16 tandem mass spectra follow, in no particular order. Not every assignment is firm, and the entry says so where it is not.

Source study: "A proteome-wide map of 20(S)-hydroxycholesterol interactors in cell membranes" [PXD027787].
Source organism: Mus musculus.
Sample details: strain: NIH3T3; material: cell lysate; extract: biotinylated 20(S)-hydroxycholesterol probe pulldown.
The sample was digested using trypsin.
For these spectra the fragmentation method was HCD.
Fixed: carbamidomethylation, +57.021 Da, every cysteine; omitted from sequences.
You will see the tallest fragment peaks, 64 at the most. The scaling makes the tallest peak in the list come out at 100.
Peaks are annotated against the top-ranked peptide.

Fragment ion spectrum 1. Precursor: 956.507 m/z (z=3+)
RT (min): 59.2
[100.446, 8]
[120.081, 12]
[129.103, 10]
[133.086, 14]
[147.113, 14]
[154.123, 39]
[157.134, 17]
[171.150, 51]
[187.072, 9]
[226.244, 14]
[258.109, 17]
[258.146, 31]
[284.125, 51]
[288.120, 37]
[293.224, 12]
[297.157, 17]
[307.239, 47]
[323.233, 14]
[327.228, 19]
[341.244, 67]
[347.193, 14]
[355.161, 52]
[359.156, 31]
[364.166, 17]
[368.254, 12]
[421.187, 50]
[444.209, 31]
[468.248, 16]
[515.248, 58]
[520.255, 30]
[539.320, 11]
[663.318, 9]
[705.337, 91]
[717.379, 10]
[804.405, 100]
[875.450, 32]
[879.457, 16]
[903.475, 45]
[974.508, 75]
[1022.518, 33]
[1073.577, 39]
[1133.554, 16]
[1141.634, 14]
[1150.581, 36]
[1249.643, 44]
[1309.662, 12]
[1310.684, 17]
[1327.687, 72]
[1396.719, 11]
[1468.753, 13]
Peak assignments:
147.113 y1 +K
364.166 y3 +CG
421.187 y4 +G
520.255 y5 +V
705.337 y7 +GQ
804.405 y8 +V
903.475 y9 +V
974.508 y10 +A
1073.577 y11 +V
187.072 b2 +GE
284.125 b3 +P
879.457 b9
1327.687 b13
129.103 y1-H2O
258.109 int. EGA
355.161 int. PEGA
468.248 int. PEGAL
120.081 F immonium
Proposed peptides:
* GEPPTLNGITFSIPEGALVAVVGQVGCGK | 0.90
Source protein: Multidrug resistance-associated protein 1 (Abcc1, O35379)
Observed mass: 2866.499 Da

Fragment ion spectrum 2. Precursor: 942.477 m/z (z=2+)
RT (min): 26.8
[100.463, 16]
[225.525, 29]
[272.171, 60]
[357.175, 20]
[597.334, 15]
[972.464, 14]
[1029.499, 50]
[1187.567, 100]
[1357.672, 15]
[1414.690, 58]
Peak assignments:
272.171 y2 +PR
597.334 y5 +PVE
972.464 y10
1029.499 y11 +G
1187.567 y13 +GT
1357.672 y15 +GL
1414.690 y16 +G
357.175 b4
Proposed peptides:
* VAADLGGLGTGSGSGSPVEPR | 0.90
Source protein: Multiple epidermal growth factor-like domains protein 8 (Megf8, P60882)
Observed mass: 1882.939 Da

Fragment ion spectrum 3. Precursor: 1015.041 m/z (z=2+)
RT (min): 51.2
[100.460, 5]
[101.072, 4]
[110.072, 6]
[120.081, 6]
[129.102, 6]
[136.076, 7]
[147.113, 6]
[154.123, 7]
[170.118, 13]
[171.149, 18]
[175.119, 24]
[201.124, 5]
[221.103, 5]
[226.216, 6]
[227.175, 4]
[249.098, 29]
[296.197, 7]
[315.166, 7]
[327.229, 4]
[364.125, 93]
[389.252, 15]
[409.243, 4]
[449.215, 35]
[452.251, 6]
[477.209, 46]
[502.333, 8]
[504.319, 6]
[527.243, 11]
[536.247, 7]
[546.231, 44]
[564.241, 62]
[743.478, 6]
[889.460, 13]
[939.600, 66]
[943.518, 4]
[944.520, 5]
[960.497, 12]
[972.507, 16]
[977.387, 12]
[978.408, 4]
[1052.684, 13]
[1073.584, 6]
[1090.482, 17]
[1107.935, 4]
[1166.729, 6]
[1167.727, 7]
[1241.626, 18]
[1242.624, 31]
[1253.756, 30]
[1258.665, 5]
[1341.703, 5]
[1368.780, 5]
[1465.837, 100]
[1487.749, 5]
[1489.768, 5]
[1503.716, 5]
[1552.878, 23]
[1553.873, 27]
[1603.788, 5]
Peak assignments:
175.119 y1 +R
389.252 y3 +TI
502.333 y4 +L
743.478 y6 +QL
939.600 y8 +PV
1052.684 y9 +L
1166.729 y10 +N
1253.756 y11 +S
1368.780 y12 +D
1465.837 y13 +P
1552.878 y14 +S
249.098 b2 +(pyro)-QH
364.125 b3 +D
477.209 b4 +L
564.241 b5 +S
977.387 b9
1090.482 b10 +L
546.231 b5-H2O
221.103 a2
449.215 a4
536.247 a5
201.124 int. LS
227.175 int. LL
315.166 int. SNL
527.243 int. PDSNL
101.072 Q immonium
110.072 H immonium
1167.727 y10 isotope
1553.873 y14 isotope
Proposed peptides:
* (pyro)-QHDLSPDSNLPVQLLTIR | 0.99
Source protein: E3 ubiquitin-protein ligase TM129 (Tmem129, Q8K304)
Observed mass: 2028.067 Da

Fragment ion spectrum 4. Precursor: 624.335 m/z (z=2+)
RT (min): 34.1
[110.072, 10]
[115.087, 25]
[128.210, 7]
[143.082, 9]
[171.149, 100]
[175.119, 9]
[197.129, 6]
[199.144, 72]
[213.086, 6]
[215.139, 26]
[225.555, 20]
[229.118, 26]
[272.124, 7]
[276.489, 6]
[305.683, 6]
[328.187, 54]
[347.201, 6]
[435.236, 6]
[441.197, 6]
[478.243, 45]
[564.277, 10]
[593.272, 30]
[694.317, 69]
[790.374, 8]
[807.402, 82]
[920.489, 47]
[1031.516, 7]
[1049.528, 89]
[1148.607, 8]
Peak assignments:
175.119 y1 +R
347.201 y3 +TA
478.243 y4 +M
593.272 y5 +D
694.317 y6 +T
807.402 y7 +L
920.489 y8 +I
1049.528 y9 +E
1148.607 y10 +V
199.144 b2 +VV
328.187 b3 +E
790.374 y7-NH3
1031.516 y9-H2O
171.149 a2
197.129 int. LT-H2O
215.139 int. LT
229.118 int. VE
Proposed peptides:
* VVEILTDMTAR | 0.99
Source protein: Growth factor receptor-bound protein 10 (Grb10, Q60760)
Observed mass: 1246.655 Da

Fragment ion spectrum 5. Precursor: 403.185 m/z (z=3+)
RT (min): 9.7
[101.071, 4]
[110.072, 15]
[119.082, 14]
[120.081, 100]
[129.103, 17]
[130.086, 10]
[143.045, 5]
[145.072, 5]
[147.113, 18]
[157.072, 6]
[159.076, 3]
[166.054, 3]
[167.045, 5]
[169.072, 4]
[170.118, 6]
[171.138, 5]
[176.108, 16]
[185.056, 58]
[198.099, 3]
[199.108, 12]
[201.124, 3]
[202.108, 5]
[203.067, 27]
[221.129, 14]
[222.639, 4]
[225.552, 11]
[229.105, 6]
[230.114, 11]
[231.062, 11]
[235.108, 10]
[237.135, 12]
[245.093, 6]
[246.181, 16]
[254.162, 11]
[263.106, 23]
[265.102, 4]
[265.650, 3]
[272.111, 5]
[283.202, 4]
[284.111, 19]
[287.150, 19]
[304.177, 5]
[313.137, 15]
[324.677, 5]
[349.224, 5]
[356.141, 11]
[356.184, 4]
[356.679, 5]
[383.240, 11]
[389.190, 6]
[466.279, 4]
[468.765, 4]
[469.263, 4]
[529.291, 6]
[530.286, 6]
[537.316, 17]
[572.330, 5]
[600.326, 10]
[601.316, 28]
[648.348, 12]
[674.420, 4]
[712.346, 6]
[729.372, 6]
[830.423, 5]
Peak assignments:
147.113 y1 +K
246.181 y2 +V
383.240 y3 +H
601.316 y5 +AM(ox)
729.372 y6 +Q
830.423 y7 +T
231.062 b2 +DD
129.103 y1-H2O
130.086 y1-NH3
466.279 y4-CH4SO
537.316 y5-CH4SO
712.346 y6-NH3
356.679 y6-NH3 2+
203.067 a2
356.141 int. AM(ox)H
101.071 Q immonium
110.072 H immonium
120.081 F immonium
Proposed peptides:
* DDFTQAM(ox)HVK | 0.99
Source protein: Leucine-rich PPR motif-containing protein, mitochondrial (Lrpprc, Q6PB66)
Observed mass: 1206.533 Da

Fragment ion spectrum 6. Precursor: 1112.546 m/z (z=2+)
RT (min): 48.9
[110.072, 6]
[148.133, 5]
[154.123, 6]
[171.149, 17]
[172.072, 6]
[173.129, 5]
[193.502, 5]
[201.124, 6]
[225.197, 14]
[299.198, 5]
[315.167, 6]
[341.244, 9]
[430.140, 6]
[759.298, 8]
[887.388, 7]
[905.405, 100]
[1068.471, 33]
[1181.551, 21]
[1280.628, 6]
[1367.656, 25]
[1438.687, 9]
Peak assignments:
905.405 y8
1068.471 y9 +Y
1181.551 y10 +L
1280.628 y11 +V
1367.656 y12 +S
1438.687 y13 +A
201.124 b2 +SI
315.167 b3 +N
887.388 y8-H2O
173.129 a2
430.140 int. PGCD
Proposed peptides:
* SINSVDGLASVLYPGCDTLDK | 0.90
Source protein: Fatty acid CoA ligase Acsl3 (Acsl3, Q9CZW4)
Observed mass: 2223.077 Da

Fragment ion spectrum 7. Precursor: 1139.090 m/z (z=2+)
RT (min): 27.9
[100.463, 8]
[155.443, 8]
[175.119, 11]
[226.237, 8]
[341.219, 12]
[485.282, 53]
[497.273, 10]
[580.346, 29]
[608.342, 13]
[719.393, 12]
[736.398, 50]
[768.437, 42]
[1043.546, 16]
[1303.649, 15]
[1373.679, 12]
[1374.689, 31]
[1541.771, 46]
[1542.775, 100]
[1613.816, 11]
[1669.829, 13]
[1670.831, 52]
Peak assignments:
175.119 y1 +R
485.282 y5
768.437 y8 +PSV
1043.546 y11 +SST
1373.679 y14 +ACV
1541.771 y16 +PA
1669.829 y18 +GA
608.342 b6
736.398 b8 +GA
1303.649 b14-H2O
580.346 a6
497.273 int. PTGIGA
Proposed peptides:
* (pyro)-QKPTGIGAPAACVSSTPSVPAAAR | 0.90
Source protein: Symplekin (Sympk, Q80X82)
Observed mass: 2276.165 Da

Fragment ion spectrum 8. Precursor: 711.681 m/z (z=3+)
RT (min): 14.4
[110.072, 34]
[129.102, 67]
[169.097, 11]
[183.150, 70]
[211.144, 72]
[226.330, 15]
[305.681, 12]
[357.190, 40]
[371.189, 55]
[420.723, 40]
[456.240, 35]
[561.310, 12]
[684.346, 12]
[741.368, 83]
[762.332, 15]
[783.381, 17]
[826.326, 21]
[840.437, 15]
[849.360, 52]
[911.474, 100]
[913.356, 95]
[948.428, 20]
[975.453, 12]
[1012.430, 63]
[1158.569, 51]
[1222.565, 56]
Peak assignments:
826.326 y7
913.356 y8 +S
1012.430 y9 +V
1222.565 y11 +PL
741.368 b6
371.189 b6 2+
840.437 b7 +V
420.723 b7 2+
911.474 b8 +A
456.240 b8 2+
561.310 b10 2+ +PL
129.102 y1-H2O
762.332 y7-CH4SO
849.360 y8-CH4SO
948.428 y9-CH4SO
1158.569 y11-CH4SO
169.097 int. AP
183.150 int. PL-CO
211.144 int. PL
110.072 H immonium
Proposed peptides:
* KFAQEHVAPLVSSM(ox)DENSK | 0.90
Source protein: Short/branched chain specific acyl-CoA dehydrogenase, mitochondrial (Acadsb, Q9DBL1)
Observed mass: 2132.021 Da

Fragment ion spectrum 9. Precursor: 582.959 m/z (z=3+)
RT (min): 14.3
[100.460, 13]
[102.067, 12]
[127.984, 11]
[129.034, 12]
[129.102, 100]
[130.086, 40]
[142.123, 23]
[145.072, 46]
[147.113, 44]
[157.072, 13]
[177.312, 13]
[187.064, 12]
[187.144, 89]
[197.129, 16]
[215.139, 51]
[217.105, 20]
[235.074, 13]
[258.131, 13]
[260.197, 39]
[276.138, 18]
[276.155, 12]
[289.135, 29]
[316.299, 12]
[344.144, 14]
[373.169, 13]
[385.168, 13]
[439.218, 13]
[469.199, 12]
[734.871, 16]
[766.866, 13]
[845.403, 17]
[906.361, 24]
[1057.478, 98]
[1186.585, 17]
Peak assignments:
147.113 y1 +K
276.155 y2 +E
439.218 y3 +Y
845.403 y6 +DKY
1057.478 y8 +PD
766.866 y12 2+
215.139 b2 +LT
129.102 y1-H2O
130.086 y1-NH3
734.871 y12-CH4SO 2+
197.129 b2-H2O
187.144 a2
235.074 int. SM(ox)
276.138 int. M(ox)K
Proposed peptides:
* LTLSM(ox)KPDDKYYEK | 0.90
Source protein: Presequence protease, mitochondrial (Pitrm1, Q8K411)
Observed mass: 1745.855 Da

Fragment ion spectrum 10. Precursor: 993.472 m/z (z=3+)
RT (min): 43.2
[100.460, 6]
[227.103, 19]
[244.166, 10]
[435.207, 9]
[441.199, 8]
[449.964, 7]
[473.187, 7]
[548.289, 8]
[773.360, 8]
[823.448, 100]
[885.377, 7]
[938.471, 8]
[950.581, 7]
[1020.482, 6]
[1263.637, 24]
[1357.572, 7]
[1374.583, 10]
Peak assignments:
244.166 y2 +PK
823.448 y7
938.471 y8 +D
1263.637 y11 +PEV
773.360 b7
1374.583 b12
885.377 b8-NH3
227.103 int. PE
441.199 int. DPEV
473.187 int. ELDD
Proposed peptides:
* IGQM(ox)NNVELDDELLDPEVDPPHTFPK | 0.60
Observed mass: 2977.394 Da

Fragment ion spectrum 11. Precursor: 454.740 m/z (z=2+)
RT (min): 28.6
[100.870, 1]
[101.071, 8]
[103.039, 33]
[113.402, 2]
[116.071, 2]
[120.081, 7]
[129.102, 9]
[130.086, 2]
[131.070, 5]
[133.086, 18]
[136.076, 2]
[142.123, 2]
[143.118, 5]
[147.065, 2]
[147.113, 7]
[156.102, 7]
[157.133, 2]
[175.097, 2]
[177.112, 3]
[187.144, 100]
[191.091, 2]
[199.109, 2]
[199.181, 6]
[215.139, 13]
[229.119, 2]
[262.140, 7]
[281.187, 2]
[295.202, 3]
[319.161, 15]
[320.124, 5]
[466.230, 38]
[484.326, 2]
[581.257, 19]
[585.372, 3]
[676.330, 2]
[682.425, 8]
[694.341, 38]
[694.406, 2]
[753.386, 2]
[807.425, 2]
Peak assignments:
147.113 y1 +K
262.140 y2 +D
319.161 y3 +G
466.230 y4 +F
581.257 y5 +D
694.341 y6 +L
807.425 y7 +L
215.139 b2 +TL
129.102 y1-H2O
130.086 y1-NH3
676.330 y6-H2O
187.144 a2
229.119 int. LD
320.124 int. DFG
120.081 F immonium
Proposed peptides:
* TLLDFGDK | 0.99
Observed mass: 907.465 Da

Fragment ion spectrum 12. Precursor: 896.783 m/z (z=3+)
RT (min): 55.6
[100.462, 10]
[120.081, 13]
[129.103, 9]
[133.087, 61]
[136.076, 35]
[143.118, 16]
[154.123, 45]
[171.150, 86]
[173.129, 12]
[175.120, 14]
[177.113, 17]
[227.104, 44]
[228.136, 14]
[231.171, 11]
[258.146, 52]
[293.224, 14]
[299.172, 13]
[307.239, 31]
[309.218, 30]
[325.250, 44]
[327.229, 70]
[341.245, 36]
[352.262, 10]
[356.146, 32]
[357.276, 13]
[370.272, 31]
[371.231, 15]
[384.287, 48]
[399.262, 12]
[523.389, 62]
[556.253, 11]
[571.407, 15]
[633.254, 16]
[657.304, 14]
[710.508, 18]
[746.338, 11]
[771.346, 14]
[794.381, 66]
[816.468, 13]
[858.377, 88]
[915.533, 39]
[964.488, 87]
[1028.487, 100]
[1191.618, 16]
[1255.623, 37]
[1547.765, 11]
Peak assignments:
175.120 y1 +R
556.253 y4 +M(ox)YA
657.304 y5 +T
771.346 y6 +N
858.377 y7 +S
1028.487 y9 +GL
1255.623 y12 +GGL
258.146 b3 +SLG
371.231 b4 +L
816.468 b8
915.533 b9 +V
1547.765 b15
794.381 y7-CH4SO
964.488 y9-CH4SO
1191.618 y12-CH4SO
173.129 a2
228.136 int. GGL
299.172 int. GIQ
356.146 int. PEE
633.254 int. PEEYGG
120.081 F immonium
136.076 Y immonium
Proposed peptides:
* SLGLFGIQVPEEYGGLGLSNTM(ox)YAR | 0.99
Source protein: Complex I assembly factor ACAD9, mitochondrial (Acad9, Q8JZN5)
Observed mass: 2687.327 Da

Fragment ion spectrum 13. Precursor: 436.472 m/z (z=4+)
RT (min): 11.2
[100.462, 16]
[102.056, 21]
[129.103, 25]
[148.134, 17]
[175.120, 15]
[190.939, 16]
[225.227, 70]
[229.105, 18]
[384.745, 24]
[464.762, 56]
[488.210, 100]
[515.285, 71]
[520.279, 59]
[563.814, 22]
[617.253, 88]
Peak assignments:
175.120 y1 +R
384.745 y7 2+
464.762 y8 2+ +C
515.285 y9 2+ +T
563.814 y10 2+ +P
488.210 b4
617.253 b5 +E
102.056 E immonium
Proposed peptides:
* TRDDEPTCGRPLGIR | 0.90
Source protein: Adipocyte plasma membrane-associated protein (Apmap, Q9D7N9)
Observed mass: 1741.859 Da

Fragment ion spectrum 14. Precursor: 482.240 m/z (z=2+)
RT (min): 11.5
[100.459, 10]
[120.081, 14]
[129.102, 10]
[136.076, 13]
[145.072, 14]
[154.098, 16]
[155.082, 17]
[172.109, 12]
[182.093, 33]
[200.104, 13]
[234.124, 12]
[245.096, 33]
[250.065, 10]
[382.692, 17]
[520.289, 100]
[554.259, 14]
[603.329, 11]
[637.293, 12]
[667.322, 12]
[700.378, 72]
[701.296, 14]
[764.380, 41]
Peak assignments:
520.289 y4
667.322 y5 +M(ox)
764.380 y6 +P
382.692 y6 2+
200.104 b2 +QA
603.329 y5-CH4SO
700.378 y6-CH4SO
182.093 b2-H2O
172.109 a2
245.096 int. PM(ox)
120.081 F immonium
Proposed peptides:
* QAPM(ox)PTFR | 0.90
Source protein: Acyl-CoA 6-desaturase (Fads2, Q9Z0R9)
Observed mass: 962.465 Da

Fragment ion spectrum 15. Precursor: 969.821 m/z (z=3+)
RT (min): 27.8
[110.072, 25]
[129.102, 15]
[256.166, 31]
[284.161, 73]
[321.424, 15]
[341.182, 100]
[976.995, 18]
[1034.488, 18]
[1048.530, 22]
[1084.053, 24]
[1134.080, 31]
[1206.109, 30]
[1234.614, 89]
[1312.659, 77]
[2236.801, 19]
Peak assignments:
976.995 y21 2+
1134.080 y25 2+
1206.109 y27 2+ +GS
1234.614 y28 2+ +G
1312.659 y30 2+ +GV
284.161 b3 +(ac)-AAV
341.182 b4 +G
256.166 a3
110.072 H immonium
Proposed peptides:
* (ac)-AAVGVGGSTAAAGAGAVSSGALEPGSTTAAHRR | 0.60
Observed mass: 2906.441 Da

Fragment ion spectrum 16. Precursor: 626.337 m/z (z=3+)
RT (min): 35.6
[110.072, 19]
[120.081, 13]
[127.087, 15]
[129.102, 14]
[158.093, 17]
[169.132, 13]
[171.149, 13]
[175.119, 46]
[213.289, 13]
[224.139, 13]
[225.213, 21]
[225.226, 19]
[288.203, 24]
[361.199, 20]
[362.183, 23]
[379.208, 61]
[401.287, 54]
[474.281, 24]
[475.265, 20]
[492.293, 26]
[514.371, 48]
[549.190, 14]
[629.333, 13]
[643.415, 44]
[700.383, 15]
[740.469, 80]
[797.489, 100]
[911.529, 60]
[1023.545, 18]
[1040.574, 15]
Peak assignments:
175.119 y1 +R
288.203 y2 +L
401.287 y3 +I
514.371 y4 +L
643.415 y5 +E
740.469 y6 +P
797.489 y7 +G
911.529 y8 +N
1040.574 y9 +E
379.208 b3 +QLH
492.293 b4 +I
158.093 y1-NH3
1023.545 y9-NH3
224.139 b2-H2O
361.199 b3-H2O
362.183 b3-NH3
474.281 b4-H2O
475.265 b4-NH3
110.072 H immonium
Proposed peptides:
* QLHIPTM(ox)ENGPELILR | 0.99
Source protein: Branched-chain-amino-acid aminotransferase, mitochondrial (Bcat2, O35855)
Observed mass: 1875.989 Da